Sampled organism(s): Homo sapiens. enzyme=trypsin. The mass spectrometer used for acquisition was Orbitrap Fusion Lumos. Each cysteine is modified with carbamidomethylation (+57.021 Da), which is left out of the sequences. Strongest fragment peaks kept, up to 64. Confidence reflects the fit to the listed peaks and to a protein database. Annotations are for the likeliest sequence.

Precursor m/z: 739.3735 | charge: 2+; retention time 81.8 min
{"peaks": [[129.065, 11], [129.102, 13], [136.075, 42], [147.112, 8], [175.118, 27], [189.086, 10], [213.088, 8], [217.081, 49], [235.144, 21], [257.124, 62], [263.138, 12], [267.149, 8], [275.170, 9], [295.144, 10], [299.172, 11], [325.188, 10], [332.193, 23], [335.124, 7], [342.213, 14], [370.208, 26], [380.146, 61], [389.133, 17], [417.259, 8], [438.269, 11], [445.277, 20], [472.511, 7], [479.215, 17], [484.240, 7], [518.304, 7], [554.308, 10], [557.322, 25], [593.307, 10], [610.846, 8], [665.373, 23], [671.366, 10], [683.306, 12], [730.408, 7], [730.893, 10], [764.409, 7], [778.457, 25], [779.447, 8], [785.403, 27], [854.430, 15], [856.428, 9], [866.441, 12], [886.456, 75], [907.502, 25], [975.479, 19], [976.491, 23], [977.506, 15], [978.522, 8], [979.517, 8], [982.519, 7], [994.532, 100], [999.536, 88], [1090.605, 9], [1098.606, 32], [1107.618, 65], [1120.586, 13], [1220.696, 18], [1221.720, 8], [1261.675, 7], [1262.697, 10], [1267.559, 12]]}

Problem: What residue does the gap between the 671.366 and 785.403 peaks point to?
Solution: A difference of 114.037 is observed; it matches asparagine (N), residue mass 114.043.

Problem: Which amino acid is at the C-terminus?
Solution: R (arginine).

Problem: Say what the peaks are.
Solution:
175.118	y1 +R
557.322	y4 +PWV
671.366	y5 +N
785.403	y6 +N
886.456	y7 +T
999.536	y8 +I
1098.606	y9 +V
1261.675	y10 +Y
217.081	b2 +SE
380.146	b3 +Y
479.215	b4 +V
982.519	y8-NH3
189.086	a2
136.075	imm(Y)

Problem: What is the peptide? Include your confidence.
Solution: SEYVITNNPWVR, probability 0.99
Likely also present: AGQLLSELFTNRK/2 at m/z 738.91, with b2 129.065, y1 147.112, b3 257.124, b4 370.208, y3 417.259, y4 518.304, y5 665.373, y6 778.457, y7 907.502, y8 994.532, y9 1107.618, y10 1220.696